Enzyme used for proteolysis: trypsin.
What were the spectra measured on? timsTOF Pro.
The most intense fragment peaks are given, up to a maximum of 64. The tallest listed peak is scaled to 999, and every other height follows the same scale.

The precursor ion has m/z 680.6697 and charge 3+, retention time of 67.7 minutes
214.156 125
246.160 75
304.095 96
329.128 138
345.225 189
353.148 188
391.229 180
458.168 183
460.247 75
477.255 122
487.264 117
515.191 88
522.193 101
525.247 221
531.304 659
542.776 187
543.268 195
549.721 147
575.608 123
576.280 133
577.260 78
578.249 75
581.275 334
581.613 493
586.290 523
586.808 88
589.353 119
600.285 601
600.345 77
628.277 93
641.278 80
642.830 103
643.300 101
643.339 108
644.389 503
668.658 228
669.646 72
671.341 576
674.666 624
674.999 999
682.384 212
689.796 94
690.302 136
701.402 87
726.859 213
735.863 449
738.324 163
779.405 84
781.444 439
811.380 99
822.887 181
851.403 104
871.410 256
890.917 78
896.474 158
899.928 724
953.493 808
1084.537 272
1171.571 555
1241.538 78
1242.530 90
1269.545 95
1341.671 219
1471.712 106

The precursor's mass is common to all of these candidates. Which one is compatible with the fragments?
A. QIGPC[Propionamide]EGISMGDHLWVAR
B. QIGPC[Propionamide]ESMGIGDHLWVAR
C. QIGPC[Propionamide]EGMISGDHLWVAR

A, that is, QIGPC[Propionamide]EGISMGDHLWVAR. Compare the matched b and y ions: 20 for A, 15 for B and 16 for C.

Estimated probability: 0.99
What each peak is:
mz,ion
214.156,a2+
246.160,y2+
304.095,int. C[Propionamide]E
329.128,int. GPC[Propionamide]
345.225,y3+
391.229,y6++
458.168,int. GPC[Propionamide]E
477.255,y8++
531.304,y4+
542.776,y9++
581.275,y15+++
581.613,y15+++ M+1
586.290,y10++
600.285,y16+++
642.830,y11++
644.389,y5+
671.341,y12++
674.666,precursor-H2O+++
674.999,precursor-NH3+++
689.796,b13-H2O++
690.302,b13-NH3++
726.859,y13-H2O++
735.863,y13++
738.324,b7-H2O+
781.444,y6+
822.887,y14++
851.403,b8-H2O+
871.410,y15++
890.917,y16-H2O++
896.474,y7+
899.928,y16++
953.493,y8+
1084.537,y9+
1171.571,y10+
1241.538,b12-H2O+
1242.530,b12-NH3+
1341.671,y12+